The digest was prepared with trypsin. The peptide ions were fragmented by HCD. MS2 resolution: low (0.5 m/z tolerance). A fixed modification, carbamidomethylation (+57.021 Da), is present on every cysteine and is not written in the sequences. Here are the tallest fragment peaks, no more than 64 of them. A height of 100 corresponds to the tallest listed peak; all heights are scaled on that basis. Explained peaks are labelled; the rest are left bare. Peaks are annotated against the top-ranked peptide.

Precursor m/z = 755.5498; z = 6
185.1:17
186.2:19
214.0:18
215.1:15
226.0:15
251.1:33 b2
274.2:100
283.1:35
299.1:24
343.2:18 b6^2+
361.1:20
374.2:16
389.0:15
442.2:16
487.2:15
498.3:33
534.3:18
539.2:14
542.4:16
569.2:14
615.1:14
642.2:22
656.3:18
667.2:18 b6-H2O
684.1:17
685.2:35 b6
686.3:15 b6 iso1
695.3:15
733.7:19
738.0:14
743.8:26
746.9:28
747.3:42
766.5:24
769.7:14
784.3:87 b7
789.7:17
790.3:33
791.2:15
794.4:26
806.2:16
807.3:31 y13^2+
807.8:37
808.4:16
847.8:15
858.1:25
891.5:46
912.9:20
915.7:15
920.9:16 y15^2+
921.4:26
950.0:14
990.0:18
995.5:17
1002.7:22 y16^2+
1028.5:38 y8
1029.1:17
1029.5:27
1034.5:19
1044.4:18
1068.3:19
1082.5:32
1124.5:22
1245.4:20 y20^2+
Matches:
* LHTDAFVPGQPFELQFLVLENEYQVFVN[Ammonia-loss]NKPICQFAHR (very low)
* LHTDAFVPGQPFELQFLVLENEYQVFVNN[Ammonia-loss]KPICQFAHR (very low)
These differ only in where the modification sits.
Neutral mass: 4527.255 Da